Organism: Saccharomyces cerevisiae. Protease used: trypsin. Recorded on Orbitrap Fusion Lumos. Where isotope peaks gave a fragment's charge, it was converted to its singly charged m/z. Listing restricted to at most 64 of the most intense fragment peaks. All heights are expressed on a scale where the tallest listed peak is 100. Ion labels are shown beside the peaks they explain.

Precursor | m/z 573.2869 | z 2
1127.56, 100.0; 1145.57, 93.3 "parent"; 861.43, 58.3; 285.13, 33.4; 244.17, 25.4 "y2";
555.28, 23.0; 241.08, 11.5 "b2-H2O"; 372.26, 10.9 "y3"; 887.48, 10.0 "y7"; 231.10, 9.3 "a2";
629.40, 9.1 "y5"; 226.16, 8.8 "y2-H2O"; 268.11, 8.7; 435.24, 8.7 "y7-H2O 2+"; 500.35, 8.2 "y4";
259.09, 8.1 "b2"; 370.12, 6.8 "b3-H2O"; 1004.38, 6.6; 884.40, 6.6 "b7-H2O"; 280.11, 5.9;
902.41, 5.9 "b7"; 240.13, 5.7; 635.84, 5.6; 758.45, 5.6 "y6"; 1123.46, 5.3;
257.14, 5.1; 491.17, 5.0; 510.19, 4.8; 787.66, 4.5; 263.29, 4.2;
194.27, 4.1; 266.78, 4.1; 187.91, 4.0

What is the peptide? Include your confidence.
EEEEEKKPK - near certain

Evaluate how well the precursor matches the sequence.
Theoretical m/z = 573.2879, thus error = -1.7 ppm.